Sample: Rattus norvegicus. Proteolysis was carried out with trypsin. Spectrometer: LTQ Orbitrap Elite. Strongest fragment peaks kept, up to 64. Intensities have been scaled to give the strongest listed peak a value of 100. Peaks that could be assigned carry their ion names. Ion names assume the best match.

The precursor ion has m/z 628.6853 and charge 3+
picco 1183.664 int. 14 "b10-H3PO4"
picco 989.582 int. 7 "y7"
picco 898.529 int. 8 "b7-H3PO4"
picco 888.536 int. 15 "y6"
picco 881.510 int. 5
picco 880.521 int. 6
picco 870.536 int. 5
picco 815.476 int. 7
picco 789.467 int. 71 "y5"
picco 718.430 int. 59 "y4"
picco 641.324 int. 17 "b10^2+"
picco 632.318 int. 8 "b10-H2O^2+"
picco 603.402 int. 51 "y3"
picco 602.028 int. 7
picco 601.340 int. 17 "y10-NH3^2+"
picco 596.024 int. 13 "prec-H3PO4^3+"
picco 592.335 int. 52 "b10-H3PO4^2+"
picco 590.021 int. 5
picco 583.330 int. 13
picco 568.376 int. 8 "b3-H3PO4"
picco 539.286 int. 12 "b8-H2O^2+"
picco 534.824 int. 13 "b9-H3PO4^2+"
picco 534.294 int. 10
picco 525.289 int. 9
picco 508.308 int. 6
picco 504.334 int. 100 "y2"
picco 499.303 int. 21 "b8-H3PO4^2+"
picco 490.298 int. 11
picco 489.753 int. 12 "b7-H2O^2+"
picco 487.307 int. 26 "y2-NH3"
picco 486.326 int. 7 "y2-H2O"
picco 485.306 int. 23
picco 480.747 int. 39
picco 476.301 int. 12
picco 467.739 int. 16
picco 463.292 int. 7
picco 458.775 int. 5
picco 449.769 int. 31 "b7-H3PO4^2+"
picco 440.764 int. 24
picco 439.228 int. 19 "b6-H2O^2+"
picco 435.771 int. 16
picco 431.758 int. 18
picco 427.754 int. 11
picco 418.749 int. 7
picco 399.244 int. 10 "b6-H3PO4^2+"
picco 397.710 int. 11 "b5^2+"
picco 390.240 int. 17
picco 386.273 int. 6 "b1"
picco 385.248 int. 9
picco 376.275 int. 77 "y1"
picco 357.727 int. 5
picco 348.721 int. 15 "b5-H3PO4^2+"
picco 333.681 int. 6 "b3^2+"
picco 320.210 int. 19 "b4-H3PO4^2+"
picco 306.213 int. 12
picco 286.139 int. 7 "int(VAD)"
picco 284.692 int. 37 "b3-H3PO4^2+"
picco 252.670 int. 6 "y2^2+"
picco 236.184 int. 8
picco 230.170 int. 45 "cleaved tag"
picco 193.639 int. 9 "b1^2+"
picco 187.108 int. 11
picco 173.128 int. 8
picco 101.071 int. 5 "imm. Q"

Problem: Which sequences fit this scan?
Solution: [+229.1629]-RLS[+79.9663]AGTTVADVQK[+229.1629]
Confidence: 99%